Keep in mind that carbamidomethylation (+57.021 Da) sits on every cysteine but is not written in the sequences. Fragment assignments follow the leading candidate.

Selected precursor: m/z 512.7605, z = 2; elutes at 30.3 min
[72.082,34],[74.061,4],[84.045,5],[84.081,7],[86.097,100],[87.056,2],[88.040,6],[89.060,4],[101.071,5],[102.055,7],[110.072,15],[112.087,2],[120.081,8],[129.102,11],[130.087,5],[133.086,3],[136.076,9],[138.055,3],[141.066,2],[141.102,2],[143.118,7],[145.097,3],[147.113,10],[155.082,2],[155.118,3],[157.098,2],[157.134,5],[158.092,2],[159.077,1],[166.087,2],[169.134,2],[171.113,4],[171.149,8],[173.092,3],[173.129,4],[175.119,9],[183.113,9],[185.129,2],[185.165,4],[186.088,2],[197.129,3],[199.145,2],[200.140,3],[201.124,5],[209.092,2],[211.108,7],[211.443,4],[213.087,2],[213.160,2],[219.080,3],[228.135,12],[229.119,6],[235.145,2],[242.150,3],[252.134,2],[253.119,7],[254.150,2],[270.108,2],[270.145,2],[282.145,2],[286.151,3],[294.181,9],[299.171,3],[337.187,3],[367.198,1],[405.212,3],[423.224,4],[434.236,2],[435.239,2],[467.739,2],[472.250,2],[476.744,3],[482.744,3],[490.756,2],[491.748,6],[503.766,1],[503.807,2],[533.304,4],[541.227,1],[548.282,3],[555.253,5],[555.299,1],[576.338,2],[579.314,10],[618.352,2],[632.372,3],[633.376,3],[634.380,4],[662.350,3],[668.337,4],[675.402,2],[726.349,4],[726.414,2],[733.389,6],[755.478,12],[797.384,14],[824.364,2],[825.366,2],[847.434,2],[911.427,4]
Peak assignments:
mz,ion
72.082,Imm-V
84.045,Imm-E-H2O
84.081,Imm-K-NH3
86.097,Imm-L/I
87.056,Imm-N
102.055,Imm-E
120.081,Imm-F
129.102,y1-H2O
130.087,y1-NH3
147.113,y1
157.098,int(GV)
158.092,int(NA-CO)
186.088,int(NA)
200.140,a2
201.124,int(VE-CO)
211.108,b2-NH3
219.080,int(AM(+15.99))
228.135,b2
229.119,int(VE)
282.145,b3-NH3
294.181,y2
299.171,b3
405.212,y3-H2O
423.224,y3
579.314,y5
662.350,y6-CH4SO
726.349,y6
733.389,y7-CH4SO
797.384,y7
847.434,y8-CH4SO
911.427,y8
Putative peptide: LNAM(+15.99)GVEFK
Probability: 99%
Mass error: +0.5 ppm
Bonds covered: 7 of 8
Source protein: Amidophosphoribosyltransferase (purF, Q0K8I2)
Measured neutral mass: 1023.506 Da

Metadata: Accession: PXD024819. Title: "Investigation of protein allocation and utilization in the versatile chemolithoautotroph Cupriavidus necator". The sample comes from Cupriavidus necator H16. The sample: strain: H16 (DSM 428); genome: GCA_000009285.2; material: whole cells; setting: chemostat steady state; medium: minimal medium, ammonium limitation (fructose carbon source); dilution rate: 0.25 per hour. Enzymatic digestion was performed using trypsin. Instrument and fragmentation method: Q Exactive HF, HCD.